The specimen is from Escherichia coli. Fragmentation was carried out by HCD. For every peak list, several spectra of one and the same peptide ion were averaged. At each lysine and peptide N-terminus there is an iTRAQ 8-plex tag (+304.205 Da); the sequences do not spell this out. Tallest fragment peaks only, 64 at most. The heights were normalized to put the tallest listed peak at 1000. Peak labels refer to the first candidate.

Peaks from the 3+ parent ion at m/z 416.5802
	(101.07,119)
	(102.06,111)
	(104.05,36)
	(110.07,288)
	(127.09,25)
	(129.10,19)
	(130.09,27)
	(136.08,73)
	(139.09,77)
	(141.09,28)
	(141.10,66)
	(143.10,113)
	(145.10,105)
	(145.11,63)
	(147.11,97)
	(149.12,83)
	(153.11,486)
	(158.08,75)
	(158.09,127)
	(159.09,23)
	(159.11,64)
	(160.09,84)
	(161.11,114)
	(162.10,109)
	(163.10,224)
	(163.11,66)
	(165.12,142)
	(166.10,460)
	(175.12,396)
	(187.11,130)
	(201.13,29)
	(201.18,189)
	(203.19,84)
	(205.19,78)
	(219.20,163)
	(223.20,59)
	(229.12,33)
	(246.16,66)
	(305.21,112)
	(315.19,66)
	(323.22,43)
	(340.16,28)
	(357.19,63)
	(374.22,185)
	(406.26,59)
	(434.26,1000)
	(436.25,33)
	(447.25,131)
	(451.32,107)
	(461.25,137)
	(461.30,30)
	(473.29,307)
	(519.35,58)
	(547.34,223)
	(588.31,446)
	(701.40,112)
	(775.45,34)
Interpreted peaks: y1 +R = 175.12, y2 +A = 246.16, y3 +Q = 374.22, y4 +V = 473.29, y5 +D = 588.31, y6 +L = 701.40, b1 +E = 434.26, b2 +I = 547.34, b4 +LD = 775.45, y1-NH3 = 158.09, y3-NH3 = 357.19, a1 = 406.26, a2 = 519.35, immonium Q = 101.07, immonium E = 102.06, intact tag = 305.21
Likeliest peptide: EILDVQAR
Est. probability: 0.99
Runners-up: none
Chemical formula: C47[13C]7H94N15[15N]O17 | Explained intensity: 44%